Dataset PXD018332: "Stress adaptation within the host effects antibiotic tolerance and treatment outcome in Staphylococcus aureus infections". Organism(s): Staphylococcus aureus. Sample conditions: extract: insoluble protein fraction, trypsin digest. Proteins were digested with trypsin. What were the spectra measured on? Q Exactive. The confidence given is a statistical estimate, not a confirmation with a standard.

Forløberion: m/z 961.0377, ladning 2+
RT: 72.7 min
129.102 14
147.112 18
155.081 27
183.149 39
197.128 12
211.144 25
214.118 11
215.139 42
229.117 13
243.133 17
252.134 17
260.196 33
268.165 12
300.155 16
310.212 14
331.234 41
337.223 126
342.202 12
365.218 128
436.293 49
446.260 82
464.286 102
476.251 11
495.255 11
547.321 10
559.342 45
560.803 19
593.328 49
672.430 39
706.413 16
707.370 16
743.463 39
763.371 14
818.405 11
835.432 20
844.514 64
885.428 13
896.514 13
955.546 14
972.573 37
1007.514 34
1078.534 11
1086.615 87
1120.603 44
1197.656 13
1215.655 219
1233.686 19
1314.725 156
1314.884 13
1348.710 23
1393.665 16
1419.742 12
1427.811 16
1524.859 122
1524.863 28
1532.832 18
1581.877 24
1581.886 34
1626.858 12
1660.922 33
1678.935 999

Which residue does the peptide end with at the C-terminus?
K, lysine.

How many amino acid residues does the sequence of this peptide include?
The peptide is 18 residues long.

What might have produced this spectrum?
ELPGPIVENQTALIDALK - 0.99

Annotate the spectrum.
147.11: y1
260.20: y2
331.23: y3
446.26: y4
559.34: y5
672.43: y6
743.46: y7
844.51: y8
972.57: y9
1086.62: y10
1215.66: y11
1314.73: y12
1427.81: y13
1524.86: y14
1581.89: y15
1678.94: y16
896.51: y17++
243.13: b2
706.41: b7
129.10: y1-H2O
955.55: y9-NH3
1197.66: y11-H2O
1660.92: y16-H2O
476.25: b5-H2O
215.14: a2
155.08: int PG
183.15: int LP-CO
211.14: int LP
229.12: int VE
252.13: int PGP
268.17: int LPG
300.16: int IDA
310.21: int PIV
342.20: int IVE
365.22: int LPGP
464.29: int PGPIV
593.33: int PGPIVE

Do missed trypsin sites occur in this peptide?
None present.

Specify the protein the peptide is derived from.
CDP-glycerol:poly(Glycerophosphate) glycerophosphotransferase (tagF_2, A0A8G2I0V2), residues 334 to 351 (other genes whose proteins hold it: 10).

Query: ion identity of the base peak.
The signal at m/z 1678.935 is annotated y16: the last 16 residues (PGPIVENQTALIDALK), charge 1+.

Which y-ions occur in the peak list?
y1, y2, y3, y4, y5, y6, y7, y8, y9, y10, y11, y12, y13, y14, y15, y16 and y17.